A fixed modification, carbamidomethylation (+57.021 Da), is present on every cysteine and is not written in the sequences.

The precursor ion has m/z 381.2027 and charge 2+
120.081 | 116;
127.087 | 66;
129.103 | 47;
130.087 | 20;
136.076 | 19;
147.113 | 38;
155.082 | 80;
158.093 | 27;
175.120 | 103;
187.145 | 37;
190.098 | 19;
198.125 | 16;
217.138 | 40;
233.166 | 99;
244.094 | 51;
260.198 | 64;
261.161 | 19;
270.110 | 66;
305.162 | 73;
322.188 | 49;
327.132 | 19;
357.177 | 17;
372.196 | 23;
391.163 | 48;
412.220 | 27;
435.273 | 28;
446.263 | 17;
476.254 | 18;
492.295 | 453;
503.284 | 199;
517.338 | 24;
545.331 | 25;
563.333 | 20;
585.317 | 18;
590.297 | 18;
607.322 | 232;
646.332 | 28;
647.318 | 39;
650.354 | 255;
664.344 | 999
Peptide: PGDGLFR [confident]
Mods: none | Chemical formula: C34H52N10O10 | Protein: Stabilizer of axonemal microtubules 5 (SAXO5, Q8NA69) | Position in protein: 278-284 | Protein's organism: Homo sapiens
What each peak is: 175.120 = y1, 322.188 = y2, 435.273 = y3, 492.295 = y4, 607.322 = y5, 664.344 = y6, 155.082 = b2, 270.110 = b3, 327.132 = b4, 158.093 = y1-NH3, 305.162 = y2-NH3, 590.297 = y5-NH3, 646.332 = y6-H2O, 647.318 = y6-NH3, 127.087 = a2, 372.196 = precursor-H2O++, 233.166 = internal-LF-CO, 261.161 = internal-LF, 120.081 = imm F

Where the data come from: Sample: Homo sapiens. Proteolytic enzyme: trypsin. Peptide fragmentation: HCD.